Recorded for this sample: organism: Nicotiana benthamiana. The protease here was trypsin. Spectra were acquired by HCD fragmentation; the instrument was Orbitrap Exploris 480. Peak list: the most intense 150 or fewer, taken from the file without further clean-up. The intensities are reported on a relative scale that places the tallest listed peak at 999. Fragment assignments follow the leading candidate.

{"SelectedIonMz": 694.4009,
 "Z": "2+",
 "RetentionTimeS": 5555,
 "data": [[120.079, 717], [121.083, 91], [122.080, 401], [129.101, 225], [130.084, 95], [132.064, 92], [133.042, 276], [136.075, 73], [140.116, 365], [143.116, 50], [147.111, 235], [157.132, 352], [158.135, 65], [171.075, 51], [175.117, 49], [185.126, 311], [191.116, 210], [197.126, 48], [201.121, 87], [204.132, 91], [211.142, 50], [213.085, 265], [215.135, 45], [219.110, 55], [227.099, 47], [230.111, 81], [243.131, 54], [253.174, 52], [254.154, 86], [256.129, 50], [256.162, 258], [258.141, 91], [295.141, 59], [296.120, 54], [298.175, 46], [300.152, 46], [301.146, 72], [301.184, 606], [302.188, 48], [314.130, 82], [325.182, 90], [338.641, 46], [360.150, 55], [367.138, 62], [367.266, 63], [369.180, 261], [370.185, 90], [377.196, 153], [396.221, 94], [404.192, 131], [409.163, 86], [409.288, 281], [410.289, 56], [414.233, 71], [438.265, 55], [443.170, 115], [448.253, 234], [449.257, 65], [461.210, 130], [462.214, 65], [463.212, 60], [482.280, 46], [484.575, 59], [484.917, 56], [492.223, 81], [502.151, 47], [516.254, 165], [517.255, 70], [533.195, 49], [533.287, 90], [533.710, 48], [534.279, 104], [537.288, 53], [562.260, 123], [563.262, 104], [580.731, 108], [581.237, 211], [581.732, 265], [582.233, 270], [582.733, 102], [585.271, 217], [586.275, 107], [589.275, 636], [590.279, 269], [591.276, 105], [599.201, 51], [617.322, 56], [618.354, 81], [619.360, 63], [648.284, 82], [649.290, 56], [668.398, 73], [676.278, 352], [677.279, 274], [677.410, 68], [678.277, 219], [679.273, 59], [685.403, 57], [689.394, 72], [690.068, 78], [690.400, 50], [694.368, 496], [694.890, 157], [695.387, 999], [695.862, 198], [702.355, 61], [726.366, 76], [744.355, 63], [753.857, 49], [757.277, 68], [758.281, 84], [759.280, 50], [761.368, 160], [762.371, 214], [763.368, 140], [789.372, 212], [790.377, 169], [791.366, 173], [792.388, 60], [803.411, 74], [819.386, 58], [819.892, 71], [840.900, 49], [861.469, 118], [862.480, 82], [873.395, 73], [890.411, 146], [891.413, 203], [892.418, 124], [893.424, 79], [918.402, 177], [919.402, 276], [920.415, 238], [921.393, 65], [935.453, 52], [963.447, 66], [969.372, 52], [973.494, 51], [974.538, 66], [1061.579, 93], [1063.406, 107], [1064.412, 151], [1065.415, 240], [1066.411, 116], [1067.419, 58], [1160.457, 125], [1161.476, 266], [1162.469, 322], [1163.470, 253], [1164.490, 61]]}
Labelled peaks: 147.111: y(1) +K, 204.132: y(2) +G, 301.184: y(3) +P, 448.253: y(4) +F, 618.354: y(6) +GI, 689.394: y(7) +A, 861.469: y(9) +AT, 974.538: y(10) +L, 1061.579: y(11) +S, 185.126: b(2) +AI, 256.162: b(3) +A, 414.233: b(5) +AS, 129.101: y(1)-H2O, 130.084: y(1)-NH3, 396.221: b(5)-H2O, 157.132: a(2), 685.403: precursor-H2O^2, 230.111: internal AAS, 301.146: internal ATAG, 120.079: Imm-F, 121.083: Imm-F+i, 158.135: a(2)+i, 302.188: y(3)+i, 449.257: y(4)+i, 619.360: y(6)+i, 690.400: y(7)+i, 862.480: y(9)+i
First choice: AIAASLATAGIFPGK
Confidence in the match: 99%
PTMs: none; Calculated monoisotopic mass: 1386.7871 Da; Matched intensity: 21%; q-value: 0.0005; Residues the ladder does not order: A1-I2, A7-T8, G10-I11